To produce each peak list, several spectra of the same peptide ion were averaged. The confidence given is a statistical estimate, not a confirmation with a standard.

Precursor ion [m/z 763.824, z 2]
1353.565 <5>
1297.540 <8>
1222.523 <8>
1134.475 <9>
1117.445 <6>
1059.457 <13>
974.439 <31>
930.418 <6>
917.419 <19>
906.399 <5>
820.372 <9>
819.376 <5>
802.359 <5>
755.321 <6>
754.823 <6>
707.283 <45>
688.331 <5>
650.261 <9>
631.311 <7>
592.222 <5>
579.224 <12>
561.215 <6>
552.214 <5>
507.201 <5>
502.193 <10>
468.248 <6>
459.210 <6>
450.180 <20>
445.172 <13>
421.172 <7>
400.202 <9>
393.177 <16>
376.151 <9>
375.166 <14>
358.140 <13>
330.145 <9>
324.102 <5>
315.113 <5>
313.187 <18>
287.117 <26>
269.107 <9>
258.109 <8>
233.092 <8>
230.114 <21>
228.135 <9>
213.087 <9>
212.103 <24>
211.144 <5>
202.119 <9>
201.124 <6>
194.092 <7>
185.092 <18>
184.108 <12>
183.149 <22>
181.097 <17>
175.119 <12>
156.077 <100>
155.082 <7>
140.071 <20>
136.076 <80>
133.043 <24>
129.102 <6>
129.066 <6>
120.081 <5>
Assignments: y1 +H = 156.077; y2 +M = 287.117; y3 +Y = 450.180; y4 +E = 579.224; y5 +A = 650.261; y8 +PIG = 917.419; y8 2+ = 459.210; y9 +G = 974.439; y10 +C[+57.0215] = 1134.475; y11 +Y = 1297.540; b2 +QT = 230.114; b3 +Y = 393.177; b6 +C[+57.0215]GP = 707.283; b7 +I = 820.372; y2-H2O = 269.107; y4-H2O = 561.215; b2-H2O = 212.103; b2-NH3 = 213.087; b3-H2O = 375.166; b3-NH3 = 376.151; b5-H2O = 592.222; b7-H2O = 802.359; b9-H2O = 930.418; b10-H2O = 1059.457; b11-H2O = 1222.523; b12-H2O = 1353.565; a2 = 202.119; prec-H2O 2+ = 754.823; internal GA = 129.066; internal GP = 155.082; internal PI-CO = 183.149; internal PI = 211.144; internal GAE = 258.109; internal C[+57.0215]GP = 315.113; internal YC[+57.0215] = 324.102; internal GAEY = 421.172; internal PIGAE = 468.248; internal PIGAEY = 631.311; imm(C(cam)) = 133.043; imm(Y) = 136.076; prec-H2O 2+ iso1 = 755.321
Likeliest peptide: QTYC[+57.0215]GPIGAEYMH
Reliability: very high, 99%
Mods: carbamidomethylation on C4
Monoisotopic mass: 1525.6330 Da
Bonds covered: 11 of 12
Order taken from the database: Q1-T2

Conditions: Material from Escherichia coli was analysed. The experiment used HCD for fragmentation.